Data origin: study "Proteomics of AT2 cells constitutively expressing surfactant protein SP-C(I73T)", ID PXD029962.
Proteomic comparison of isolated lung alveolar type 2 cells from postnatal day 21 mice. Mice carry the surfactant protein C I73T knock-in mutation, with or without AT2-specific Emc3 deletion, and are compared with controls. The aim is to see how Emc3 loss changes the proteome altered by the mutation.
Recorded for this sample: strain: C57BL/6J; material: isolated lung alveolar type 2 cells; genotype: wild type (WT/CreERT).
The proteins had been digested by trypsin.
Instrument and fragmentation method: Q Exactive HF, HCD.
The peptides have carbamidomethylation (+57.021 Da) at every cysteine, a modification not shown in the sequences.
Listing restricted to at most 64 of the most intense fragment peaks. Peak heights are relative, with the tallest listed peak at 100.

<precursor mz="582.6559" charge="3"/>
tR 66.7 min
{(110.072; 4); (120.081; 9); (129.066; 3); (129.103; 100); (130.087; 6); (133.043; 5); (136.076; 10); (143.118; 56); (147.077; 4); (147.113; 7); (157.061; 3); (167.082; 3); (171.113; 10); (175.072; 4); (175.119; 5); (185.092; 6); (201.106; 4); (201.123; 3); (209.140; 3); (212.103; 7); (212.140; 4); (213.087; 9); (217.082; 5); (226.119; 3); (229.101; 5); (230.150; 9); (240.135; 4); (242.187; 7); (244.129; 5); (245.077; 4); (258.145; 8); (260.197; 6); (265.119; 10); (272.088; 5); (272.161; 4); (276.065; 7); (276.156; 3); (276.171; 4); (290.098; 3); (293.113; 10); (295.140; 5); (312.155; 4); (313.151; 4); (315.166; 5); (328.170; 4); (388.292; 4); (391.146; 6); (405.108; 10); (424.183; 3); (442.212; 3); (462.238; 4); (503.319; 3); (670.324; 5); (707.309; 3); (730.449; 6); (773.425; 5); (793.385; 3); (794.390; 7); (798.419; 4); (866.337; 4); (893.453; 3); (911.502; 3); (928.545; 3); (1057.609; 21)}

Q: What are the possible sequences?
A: GLSSDTKPMVNLDKLK (99%)

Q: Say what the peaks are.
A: y1-H2O (129.103), a2 (143.118), y9 (1057.609), b2 (171.113), a3 (230.150), b3 (258.145), y2-H2O (242.187), y1 (147.113), internal SSDT (391.146), y2 (260.197), y1-NH3 (130.087), y6 (730.449), internal PMVNLD (670.324), internal SSD-H2O (272.088), b3-H2O (240.135), y3 (388.292), internal PMV (328.170), internal PMVN (442.212), y4 (503.319), internal SSD (290.098)

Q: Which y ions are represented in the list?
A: y1, y2, y3, y4, y6 and y9.